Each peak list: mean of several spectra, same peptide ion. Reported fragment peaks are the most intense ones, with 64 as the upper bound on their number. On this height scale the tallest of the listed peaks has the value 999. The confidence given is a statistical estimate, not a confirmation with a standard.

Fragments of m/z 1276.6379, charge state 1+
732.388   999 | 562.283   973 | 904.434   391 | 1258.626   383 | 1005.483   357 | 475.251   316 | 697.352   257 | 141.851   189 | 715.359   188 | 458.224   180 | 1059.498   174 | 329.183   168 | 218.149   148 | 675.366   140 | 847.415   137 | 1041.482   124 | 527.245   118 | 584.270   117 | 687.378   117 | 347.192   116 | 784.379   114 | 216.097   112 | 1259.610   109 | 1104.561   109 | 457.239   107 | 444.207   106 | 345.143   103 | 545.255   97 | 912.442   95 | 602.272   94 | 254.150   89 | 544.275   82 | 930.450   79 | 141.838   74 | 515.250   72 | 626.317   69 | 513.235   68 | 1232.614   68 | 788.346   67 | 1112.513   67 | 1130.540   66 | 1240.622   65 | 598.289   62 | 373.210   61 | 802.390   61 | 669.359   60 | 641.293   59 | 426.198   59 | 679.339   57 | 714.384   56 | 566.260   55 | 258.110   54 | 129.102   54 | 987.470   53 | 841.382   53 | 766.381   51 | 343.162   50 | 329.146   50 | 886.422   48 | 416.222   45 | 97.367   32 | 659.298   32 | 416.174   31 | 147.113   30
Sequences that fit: {"ATVTGDGLSQEAK": "confident"}
Monoisotopic mass: 1275.6307 Da
Explained intensity: 81%
Cleavages seen: 11 of 12
Protein: Potassium binding protein Kbp (kbp, P0ADE6)
Position in protein: 55-67
Species: Escherichia coli
Matched peaks:
mz,ion
129.10,y1-H2O
147.11,y1
216.10,internal-SQ
218.15,y2
258.11,internal-QE
329.15,internal-QEA
329.18,y3-H2O
343.16,internal-GDGL
345.14,internal-SQE
347.19,y3
373.21,b4
416.17,internal-SQEA
457.24,y4-H2O
458.22,internal-LSQE
475.25,y4
527.25,b6-H2O
545.26,b6
562.28,y5
584.27,b7-H2O
602.27,b7
675.37,y6
697.35,b8-H2O
714.38,y7-H2O
715.36,b8
732.39,y7
784.38,b9-H2O
802.39,b9
847.42,y8
886.42,y9-H2O
904.43,y9
912.44,b10-H2O
930.45,b10
987.47,y10-H2O
1005.48,y10
1041.48,b11-H2O
1059.50,b11
1104.56,y11
1112.51,b12-H2O
1130.54,b12
1258.63,precursor-H2O
1259.61,precursor-NH3

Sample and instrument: In terms of species, the sample is from Escherichia coli. Note that fragmentation was by HCD.